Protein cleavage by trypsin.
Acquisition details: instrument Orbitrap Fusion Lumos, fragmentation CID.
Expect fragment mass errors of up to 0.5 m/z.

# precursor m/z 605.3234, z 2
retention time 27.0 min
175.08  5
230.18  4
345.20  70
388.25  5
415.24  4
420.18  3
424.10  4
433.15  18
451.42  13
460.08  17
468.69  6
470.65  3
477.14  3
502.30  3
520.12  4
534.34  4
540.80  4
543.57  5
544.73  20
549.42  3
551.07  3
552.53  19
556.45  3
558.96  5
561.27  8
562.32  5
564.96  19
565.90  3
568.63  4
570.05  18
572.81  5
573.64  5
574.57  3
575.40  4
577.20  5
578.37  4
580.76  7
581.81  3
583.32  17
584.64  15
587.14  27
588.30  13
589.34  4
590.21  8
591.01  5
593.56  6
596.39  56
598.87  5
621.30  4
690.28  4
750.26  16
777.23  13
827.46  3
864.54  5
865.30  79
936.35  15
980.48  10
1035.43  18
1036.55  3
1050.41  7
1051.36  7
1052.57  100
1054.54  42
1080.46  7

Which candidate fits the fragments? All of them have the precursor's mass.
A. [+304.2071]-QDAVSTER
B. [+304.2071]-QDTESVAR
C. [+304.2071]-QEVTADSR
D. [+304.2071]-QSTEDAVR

Final answer: D, [+304.2071]-QSTEDAVR. b and y ions matched in the spectrum: 5 for A, 7 for B, 6 for C and 14 for D.

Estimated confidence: firm
Annotated peaks: 865.30 b5, 345.20 y3, 596.39 p-H2O++, 433.15 b1, 1035.43 b7, 460.08 y4, 750.26 b4, 936.35 b6, 777.23 y7, 175.08 y1, 621.30 b3, 520.12 b2, 690.28 y6, 1036.55 b7 M+1, 502.30 b2-H2O